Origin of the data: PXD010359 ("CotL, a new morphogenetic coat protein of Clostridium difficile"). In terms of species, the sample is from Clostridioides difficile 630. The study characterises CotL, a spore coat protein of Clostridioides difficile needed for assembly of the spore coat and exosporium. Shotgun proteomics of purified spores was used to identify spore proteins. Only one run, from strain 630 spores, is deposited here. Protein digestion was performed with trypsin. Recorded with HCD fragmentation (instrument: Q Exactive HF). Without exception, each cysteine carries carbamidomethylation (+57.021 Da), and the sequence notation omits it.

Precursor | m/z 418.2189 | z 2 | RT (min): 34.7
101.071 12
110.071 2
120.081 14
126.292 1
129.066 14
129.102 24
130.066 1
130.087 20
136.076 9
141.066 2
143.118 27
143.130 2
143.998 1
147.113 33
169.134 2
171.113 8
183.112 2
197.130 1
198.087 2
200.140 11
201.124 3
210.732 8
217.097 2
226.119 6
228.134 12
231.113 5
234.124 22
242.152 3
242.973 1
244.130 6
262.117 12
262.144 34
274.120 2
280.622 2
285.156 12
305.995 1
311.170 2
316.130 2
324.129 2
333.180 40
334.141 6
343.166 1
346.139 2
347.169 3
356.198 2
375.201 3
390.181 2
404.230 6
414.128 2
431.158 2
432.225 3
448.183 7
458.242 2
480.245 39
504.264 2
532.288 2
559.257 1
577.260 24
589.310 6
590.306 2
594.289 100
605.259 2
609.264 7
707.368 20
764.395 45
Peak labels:
147.113: y1 +K
262.144: y2 +D
333.180: y3 +A
480.245: y4 +F
594.289: y5 +N
707.368: y6 +I
764.395: y7 +G
129.066: b2 +AG
242.152: b3 +I
356.198: b4 +N
129.102: y1-H2O
130.087: y1-NH3
244.130: y2-H2O
577.260: y5-NH3
101.071: a2
143.118: int. GI-CO
171.113: int. GI
200.140: int. IN-CO
228.134: int. IN
234.124: int. NF-CO
262.117: int. NF
285.156: int. GIN
334.141: int. FAD
375.201: int. INF
432.225: int. GINF
448.183: int. NFAD
120.081: imm F
Sequence: AGINFADK - 99%
Molecular formula: C37H58N10O12
Monoisotopic mass: 834.4236 Da
Precursor mass error: -0.4 ppm
Intensity explained: 84%
Backbone bonds with an ion: 7 of 7
Protein match: Glycogen synthase (glgA, Q18A79)
Residues: 207-214
Species: Clostridioides difficile
Residues the ladder does not order: none